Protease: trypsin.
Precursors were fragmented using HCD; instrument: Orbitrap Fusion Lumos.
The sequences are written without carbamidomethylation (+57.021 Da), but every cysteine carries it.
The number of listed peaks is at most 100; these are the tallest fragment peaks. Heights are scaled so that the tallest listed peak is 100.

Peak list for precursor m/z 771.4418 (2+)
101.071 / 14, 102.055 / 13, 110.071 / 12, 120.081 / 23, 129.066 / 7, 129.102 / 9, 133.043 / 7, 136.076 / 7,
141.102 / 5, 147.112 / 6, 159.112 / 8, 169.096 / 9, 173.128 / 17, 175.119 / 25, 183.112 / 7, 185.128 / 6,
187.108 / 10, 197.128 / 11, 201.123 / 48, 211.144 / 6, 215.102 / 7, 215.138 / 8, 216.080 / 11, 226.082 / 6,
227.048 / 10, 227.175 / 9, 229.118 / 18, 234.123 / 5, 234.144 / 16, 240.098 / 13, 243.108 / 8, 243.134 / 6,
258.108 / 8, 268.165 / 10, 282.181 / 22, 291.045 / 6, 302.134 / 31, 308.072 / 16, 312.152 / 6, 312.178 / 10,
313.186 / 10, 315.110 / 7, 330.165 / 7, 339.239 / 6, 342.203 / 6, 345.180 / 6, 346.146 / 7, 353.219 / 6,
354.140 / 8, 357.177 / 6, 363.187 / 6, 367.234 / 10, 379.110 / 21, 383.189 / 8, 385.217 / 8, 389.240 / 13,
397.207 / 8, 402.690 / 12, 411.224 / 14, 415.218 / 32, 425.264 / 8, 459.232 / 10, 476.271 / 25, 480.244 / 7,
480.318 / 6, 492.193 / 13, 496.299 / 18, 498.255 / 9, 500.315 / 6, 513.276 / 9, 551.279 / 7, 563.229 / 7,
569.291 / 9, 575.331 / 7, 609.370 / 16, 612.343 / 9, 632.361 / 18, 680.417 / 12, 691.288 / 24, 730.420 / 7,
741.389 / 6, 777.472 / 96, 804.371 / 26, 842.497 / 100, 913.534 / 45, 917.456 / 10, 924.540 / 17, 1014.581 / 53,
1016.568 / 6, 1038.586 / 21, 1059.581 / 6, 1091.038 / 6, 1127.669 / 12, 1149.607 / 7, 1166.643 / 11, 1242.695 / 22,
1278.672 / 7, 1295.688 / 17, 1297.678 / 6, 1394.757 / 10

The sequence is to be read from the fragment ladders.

Neutral precursor mass: 1540.869 Da, from m/z 771.4418 at charge 2+.

From the C-terminus, the y series, with water plus one proton (19.018) as its origin:
y1 147.112: +128.094 = K
y2 234.144: +87.032 = S
y3 363.187: +129.043 = maybe E
y4 476.271: +113.084 = L/I
y ion 632.361: +156.090 = a gap consistent with R, or G + V
y ion 842.497: +210.136 = a gap consistent with L/I + P
y ion 913.534: +71.037 = A
y ion 1014.581: +101.047 = T
y ion 1127.669: +113.088 = L/I
y ion 1242.695: +115.026 = D
What remains between the final y ion and the whole peptide (MH+)? 299.18 = a gap consistent with L/I + W

b-ion ladder, read starting at the N-terminus, from a single proton (1.007):
b2 201.123: +200.116 = a gap consistent with L/I + S, or T + V
b4 415.218: +214.095 = a gap consistent with D + V

Across the two ladders, b 201.123 to the complement of y 1242.695: 99.07 = V

Result: {200.116}VDLTA{210.136}{156.090}L{129.043}SK, incomplete where a mass is shown. L = Leu or Ile.

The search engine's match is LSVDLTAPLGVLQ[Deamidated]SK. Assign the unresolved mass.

- LS: calculated 200.116, observed 200.116
- PL: calculated 210.137, observed 210.136
- GV: calculated 156.090, observed 156.090
- Q[Deamidated]: calculated 129.043, observed 129.043
The peptide's calculated mass is 1540.871 Da.

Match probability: 99%
Peak identities: y(8) = 842.497, y(10) = 1014.581, b(2) = 201.123, y(9) = 913.534, b(4) = 415.218, internal SVD = 302.134, y(4) = 476.271, y(12) = 1242.695, b(3)-H2O = 282.181, y(6) = 632.361, a(2) = 173.128, y(2) = 234.144, y(11) = 1127.669, internal PLGV = 367.234, internal PLG = 268.165, y(1)-H2O = 129.102, b(4)-H2O = 397.207, b(2)-H2O = 183.112, internal DLT = 330.165, y(3) = 363.187, internal VLQ[Deamidated] = 342.203, y(1) = 147.112, y(3)-H2O = 345.180, internal PLGVL = 480.318